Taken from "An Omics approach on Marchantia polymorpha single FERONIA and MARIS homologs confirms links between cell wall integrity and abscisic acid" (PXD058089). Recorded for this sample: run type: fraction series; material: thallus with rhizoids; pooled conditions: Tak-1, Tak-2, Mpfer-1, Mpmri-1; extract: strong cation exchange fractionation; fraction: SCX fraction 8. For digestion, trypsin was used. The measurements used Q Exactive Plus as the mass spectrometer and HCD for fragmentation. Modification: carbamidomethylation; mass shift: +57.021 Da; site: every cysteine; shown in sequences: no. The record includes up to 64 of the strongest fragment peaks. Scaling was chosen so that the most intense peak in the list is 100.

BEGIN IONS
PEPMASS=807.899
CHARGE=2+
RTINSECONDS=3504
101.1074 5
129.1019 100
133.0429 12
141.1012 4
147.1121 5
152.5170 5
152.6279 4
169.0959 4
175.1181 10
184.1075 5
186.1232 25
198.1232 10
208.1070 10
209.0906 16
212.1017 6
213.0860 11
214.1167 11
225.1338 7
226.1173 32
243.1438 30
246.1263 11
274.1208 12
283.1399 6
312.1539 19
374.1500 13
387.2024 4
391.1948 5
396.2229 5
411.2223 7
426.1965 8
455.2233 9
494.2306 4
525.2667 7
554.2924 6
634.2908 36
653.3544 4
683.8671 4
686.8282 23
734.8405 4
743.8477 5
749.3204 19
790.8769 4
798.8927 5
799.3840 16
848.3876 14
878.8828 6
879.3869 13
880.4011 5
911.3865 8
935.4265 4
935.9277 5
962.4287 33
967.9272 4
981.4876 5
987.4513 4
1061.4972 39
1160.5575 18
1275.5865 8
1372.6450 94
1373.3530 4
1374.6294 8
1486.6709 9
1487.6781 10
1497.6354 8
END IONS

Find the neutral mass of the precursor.
First m/z − 1.00728, then × 2: 1613.783 Da.

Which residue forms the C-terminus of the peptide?
Arginine [R].

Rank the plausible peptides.
1. KNPDVVNVDGWSER	99%

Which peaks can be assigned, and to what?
[(1372.6450, "y12"), (1061.4972, "y9"), (634.2908, "y5"), (962.4287, "y8"), (226.1173, "b2-NH3"), (243.1438, "b2"), (186.1232, "internal VN-CO"), (686.8282, "y12++"), (312.1539, "internal PDV"), (749.3204, "y6"), (1160.5575, "y10"), (799.3840, "precursor-NH3++"), (848.3876, "y7"), (214.1167, "internal VN"), (213.0860, "internal PD"), (1487.6781, "y13 isotope"), (175.1181, "y1"), (1486.6709, "y13"), (455.2233, "b4"), (1275.5865, "y11"), (426.1965, "internal NPDV"), (411.2223, "internal PDVV"), (525.2667, "internal PDVVN"), (225.1338, "b2-H2O"), (212.1017, "internal NP"), (554.2924, "b5"), (743.8477, "y13++"), (391.1948, "y3"), (798.8927, "precursor-H2O++"), (184.1075, "internal NP-CO"), (101.1074, "a1"), (981.4876, "b9"), (734.8405, "y13-H2O++"), (653.3544, "b6")]

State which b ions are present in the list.
b2, b4, b5, b6 and b9.

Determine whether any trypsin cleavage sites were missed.
1 in total, after K1.

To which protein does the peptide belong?
Clathrin adaptor alpha/beta/gamma-adaptin appendage Ig-like subdomain domain-containing protein (AXG93_4102s1020, A0A176VW45), residues 235 to 248.

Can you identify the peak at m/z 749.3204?
For m/z 749.3204, the assignment is y6: the last 6 residues (DGWSER), charge 1+.